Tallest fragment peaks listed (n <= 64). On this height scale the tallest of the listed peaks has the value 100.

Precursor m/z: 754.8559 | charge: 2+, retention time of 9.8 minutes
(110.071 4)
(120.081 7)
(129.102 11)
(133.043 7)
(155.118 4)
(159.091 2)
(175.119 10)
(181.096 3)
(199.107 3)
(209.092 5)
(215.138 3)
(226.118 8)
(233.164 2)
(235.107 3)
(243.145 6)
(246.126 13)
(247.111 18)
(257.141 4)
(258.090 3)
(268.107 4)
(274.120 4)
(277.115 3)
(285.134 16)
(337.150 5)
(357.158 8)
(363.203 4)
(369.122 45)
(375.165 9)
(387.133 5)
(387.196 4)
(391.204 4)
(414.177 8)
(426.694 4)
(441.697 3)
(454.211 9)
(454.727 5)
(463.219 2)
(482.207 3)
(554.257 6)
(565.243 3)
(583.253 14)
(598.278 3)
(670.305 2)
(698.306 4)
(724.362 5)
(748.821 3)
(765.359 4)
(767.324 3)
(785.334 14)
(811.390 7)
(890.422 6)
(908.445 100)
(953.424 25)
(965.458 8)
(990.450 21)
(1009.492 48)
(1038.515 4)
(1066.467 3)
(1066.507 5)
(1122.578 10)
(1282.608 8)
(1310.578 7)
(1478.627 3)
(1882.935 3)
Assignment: EPC(cam)ITPSGITYDR
Chance of being right: 0.99
Other candidates: n/a
Modified residues: carbamidomethylation on C3
Precursor mass error: -0.3 ppm
Explained intensity: 53%
Observed mass: 1507.697 Da
Identified fragments: 175.12: y(1); 554.26: y(4); 724.36: y(6); 811.39: y(7); 908.45: y(8); 454.73: y(8) 2+; 1009.49: y(9); 1122.58: y(10); 1282.61: y(11); 387.13: b(3); 209.09: b(2)-H2O; 369.12: b(3)-H2O; 482.21: b(4)-H2O; 583.25: b(5)-H2O; 199.11: a(2); 215.14: int(IT); 246.13: int(C(cam)I-CO); 258.09: int(PC(cam)); 274.12: int(C(cam)I); 133.04: Imm-C(cam)

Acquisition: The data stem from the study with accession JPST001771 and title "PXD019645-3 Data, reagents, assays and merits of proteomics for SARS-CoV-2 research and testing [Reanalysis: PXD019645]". Conditions of this sample: material: cells. Proteins were cut into peptides with trypsin. Instrument: Orbitrap Fusion Lumos.